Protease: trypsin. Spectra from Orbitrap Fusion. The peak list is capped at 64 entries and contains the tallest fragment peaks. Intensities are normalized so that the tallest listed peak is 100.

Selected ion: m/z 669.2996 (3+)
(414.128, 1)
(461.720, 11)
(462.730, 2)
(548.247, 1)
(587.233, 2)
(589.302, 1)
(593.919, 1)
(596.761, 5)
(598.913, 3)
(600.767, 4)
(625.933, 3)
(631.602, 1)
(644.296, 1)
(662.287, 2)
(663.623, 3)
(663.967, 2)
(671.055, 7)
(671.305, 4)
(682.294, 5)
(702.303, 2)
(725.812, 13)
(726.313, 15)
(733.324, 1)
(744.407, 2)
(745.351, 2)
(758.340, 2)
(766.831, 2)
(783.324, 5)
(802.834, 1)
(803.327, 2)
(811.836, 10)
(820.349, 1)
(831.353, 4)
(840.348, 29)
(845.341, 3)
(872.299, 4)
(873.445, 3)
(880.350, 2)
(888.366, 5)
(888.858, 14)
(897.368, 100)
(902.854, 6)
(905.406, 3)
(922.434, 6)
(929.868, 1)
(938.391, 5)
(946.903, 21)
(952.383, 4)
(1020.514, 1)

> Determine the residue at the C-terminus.
Arginine [R].

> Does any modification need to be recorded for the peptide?
No modifications to list.

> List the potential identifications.
IVNGGDSYYDFGEERER (0.99)

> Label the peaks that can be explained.
461.720 -> y7(2+) | 589.302 -> y4 | 600.767 -> y9(2+) | 631.602 -> y16(3+) | 663.623 -> prec-NH3(3+) | 682.294 -> y10(2+) | 725.812 -> y11(2+) | 726.313 -> y11(2+) iso1 | 758.340 -> y6-NH3 | 783.324 -> y12(2+) | 802.834 -> y13-H2O(2+) | 803.327 -> y13-NH3(2+) | 811.836 -> y13(2+) | 840.348 -> y14(2+) | 888.366 -> y15-H2O(2+) | 888.858 -> y15-NH3(2+) | 897.368 -> y15(2+) | 905.406 -> y7-NH3 | 922.434 -> y7 | 938.391 -> y16-NH3(2+) | 946.903 -> y16(2+)